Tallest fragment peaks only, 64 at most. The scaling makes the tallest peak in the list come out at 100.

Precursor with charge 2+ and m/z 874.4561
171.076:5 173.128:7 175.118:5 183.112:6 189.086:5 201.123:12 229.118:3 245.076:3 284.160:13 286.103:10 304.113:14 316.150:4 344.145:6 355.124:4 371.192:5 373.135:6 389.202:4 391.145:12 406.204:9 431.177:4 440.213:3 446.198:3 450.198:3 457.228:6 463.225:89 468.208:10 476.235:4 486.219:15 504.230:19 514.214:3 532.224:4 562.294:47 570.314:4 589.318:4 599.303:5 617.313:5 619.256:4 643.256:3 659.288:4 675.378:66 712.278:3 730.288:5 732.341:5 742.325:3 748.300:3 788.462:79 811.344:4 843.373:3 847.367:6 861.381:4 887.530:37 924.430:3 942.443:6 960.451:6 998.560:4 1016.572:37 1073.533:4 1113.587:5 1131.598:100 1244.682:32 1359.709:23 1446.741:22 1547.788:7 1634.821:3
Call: LSTSDIDEVILVGGSSR (0.99)
Modifications: none; Molecular formula: C73H126N20O29; Monoisotopic mass: 1746.9000 Da; Backbone bonds with an ion: 14 of 16; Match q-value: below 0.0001; Source protein: Chaperone protein DnaK (dnaK, A0A0H5BM73); Location: 322-338
Interpreted peaks: 175.12 [y1], 406.20 [y4], 463.23 [y5], 562.29 [y6], 675.38 [y7], 788.46 [y8], 887.53 [y9], 1016.57 [y10], 1131.60 [y11], 1244.68 [y12], 1359.71 [y13], 1446.74 [y14], 1547.79 [y15], 1634.82 [y16], 201.12 [b2], 389.20 [b4], 504.23 [b5], 617.31 [b6], 732.34 [b7], 861.38 [b8], 960.45 [b9], 1073.53 [b10], 446.20 [y5-NH3], 998.56 [y10-H2O], 1113.59 [y11-H2O], 183.11 [b2-H2O], 284.16 [b3-H2O], 371.19 [b4-H2O], 486.22 [b5-H2O], 599.30 [b6-H2O], 843.37 [b8-H2O], 942.44 [b9-H2O], 173.13 [a2], 476.24 [a5], 589.32 [a6], 171.08 [internal ST-H2O], 189.09 [internal ST], 229.12 [internal DI], 245.08 [internal DE], 286.10 [internal TSD-H2O], 304.11 [internal TSD], 316.15 [internal SDI], 344.15 [internal DID], 391.15 [internal STSD], 431.18 [internal SDID], 457.23 [internal IDEV]

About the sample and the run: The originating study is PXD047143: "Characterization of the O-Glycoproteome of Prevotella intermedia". Sample origin: Prevotella intermedia ATCC 25611 = DSM 20706. Experimental condition: strain: ATCC 25611. Protein digestion was performed with trypsin. MS/MS acquired on Orbitrap Fusion Lumos.